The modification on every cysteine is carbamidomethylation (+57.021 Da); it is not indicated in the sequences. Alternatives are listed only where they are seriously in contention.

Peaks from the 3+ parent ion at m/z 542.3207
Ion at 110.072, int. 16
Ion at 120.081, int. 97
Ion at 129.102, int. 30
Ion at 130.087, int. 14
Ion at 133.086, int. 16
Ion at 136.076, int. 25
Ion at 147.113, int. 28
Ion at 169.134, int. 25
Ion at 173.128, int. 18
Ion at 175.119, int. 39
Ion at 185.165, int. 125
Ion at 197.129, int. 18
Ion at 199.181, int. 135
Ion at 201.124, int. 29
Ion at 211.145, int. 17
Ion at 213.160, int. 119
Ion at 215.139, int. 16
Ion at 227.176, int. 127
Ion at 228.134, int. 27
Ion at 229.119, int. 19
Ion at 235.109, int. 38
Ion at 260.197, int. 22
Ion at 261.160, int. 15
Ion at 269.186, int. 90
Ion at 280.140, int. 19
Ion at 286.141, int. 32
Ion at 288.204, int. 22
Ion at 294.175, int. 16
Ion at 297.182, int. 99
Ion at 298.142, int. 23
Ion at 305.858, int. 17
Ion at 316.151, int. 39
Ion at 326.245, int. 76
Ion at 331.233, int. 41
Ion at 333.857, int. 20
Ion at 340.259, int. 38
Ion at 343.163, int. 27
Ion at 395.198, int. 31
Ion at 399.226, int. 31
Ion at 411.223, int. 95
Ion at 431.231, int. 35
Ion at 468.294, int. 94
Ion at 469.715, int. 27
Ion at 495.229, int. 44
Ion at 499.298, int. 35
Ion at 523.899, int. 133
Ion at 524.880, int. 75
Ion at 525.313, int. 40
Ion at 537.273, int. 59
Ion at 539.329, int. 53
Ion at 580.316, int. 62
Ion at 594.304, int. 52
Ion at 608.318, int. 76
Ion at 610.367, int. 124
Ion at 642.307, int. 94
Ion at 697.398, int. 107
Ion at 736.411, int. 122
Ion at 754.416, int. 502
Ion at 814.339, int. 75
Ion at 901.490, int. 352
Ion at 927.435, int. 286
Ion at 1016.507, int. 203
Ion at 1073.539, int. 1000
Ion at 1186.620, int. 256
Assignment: VLLLLGDFGSAAHALK (99%)
Explained intensity: 68%; Cleavages seen: 14 of 15; Precursor neutral mass: 1623.940 Da
Matched peaks: imm H (110.072) | imm F (120.081) | y1-18 (129.102) | y1-17 (130.087) | y1 (147.113) | a2 (185.165) | int(LL-28) (199.181) | b2 (213.160) | int(LL) (227.176) | y2 (260.197) | int(AAH) (280.140) | int(LGD) (286.141) | b3 (326.245) | y3 (331.233) | int(LLL) (340.259) | int(LLGD) (399.226) | y4 (468.294) | y11^2 (537.273) | y5 (539.329) | y6 (610.367) | y7 (697.398) | y8-18 (736.411) | y8 (754.416) | y9 (901.490) | y10 (1016.507) | y11 (1073.539) | y12 (1186.620)

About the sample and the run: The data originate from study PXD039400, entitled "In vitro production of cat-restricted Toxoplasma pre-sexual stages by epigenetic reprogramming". The study's record names Homo sapiens and Toxoplasma gondii RH. Protease for the digest: trypsin. Recorded on Q Exactive HF.